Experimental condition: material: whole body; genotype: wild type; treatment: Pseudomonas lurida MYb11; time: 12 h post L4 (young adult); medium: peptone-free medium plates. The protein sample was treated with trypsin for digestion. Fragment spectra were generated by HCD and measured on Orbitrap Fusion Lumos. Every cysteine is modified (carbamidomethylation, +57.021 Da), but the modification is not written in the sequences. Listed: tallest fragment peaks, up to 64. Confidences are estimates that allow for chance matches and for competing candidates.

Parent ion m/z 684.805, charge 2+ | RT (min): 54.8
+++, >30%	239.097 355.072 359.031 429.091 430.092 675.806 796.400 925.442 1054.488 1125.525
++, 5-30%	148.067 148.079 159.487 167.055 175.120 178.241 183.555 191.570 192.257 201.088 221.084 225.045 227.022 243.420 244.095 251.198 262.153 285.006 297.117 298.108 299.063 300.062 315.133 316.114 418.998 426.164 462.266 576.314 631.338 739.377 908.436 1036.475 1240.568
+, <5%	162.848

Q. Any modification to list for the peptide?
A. Negative.

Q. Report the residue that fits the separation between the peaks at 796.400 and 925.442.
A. Spacing 129.042 -> glutamate (E), residue mass 129.043.

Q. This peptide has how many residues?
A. It contains 12 residues.

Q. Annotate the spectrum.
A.
y1 175.120
y2 262.153
y4 462.266
y5 576.314
y6 739.377
y7 796.400
y8 925.442
y9 1054.488
y10 1125.525
b2 244.095
b3 315.133
y9-18 1036.475
b3-17 298.108
b4-18 426.164
precursor-18^2 675.806
int. AE 201.088
int. DAE 316.114

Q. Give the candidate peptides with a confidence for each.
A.
1. QDAEEGYNSLSR	99%

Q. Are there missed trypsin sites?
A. No missed sites.